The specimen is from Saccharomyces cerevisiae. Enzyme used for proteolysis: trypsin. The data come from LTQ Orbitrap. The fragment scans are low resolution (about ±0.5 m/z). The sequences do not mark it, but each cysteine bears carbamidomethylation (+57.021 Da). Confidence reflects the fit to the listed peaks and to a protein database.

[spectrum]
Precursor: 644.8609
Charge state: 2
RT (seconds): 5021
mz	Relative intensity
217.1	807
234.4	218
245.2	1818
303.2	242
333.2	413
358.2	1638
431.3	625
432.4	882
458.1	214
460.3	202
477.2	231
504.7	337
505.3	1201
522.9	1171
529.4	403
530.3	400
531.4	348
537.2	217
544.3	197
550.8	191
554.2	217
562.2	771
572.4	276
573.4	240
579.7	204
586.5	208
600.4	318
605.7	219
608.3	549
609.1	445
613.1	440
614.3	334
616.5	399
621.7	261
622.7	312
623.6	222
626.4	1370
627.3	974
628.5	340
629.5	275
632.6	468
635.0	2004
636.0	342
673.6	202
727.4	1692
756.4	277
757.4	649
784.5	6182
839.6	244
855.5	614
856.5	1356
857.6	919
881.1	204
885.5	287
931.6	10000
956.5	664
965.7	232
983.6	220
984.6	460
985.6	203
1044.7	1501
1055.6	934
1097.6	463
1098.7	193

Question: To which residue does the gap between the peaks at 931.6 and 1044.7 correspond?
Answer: A gap of 113.1 fits leucine or isoleucine (L/I), residue mass 113.1.

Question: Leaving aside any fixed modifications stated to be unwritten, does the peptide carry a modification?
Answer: No, nothing to report.

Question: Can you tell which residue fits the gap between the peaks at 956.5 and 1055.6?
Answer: It works out to 99.1, which fits valine (V) (residue mass 99.1).

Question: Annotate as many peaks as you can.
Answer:
y3 +VSK	333.2
y4 +V	432.4
y7 +PVV	727.4
y8 +G	784.5
y9 +F	931.6
y10 +I	1044.7
y10^2	522.9
b2 +DE	245.2
b3 +I	358.2
b4 +F	505.3
b5 +G	562.2
b9	956.5
b10 +V	1055.6
b5-18	544.3
a2	217.1
a4	477.2

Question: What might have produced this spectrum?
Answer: DEIFGPVVVVSK, 99%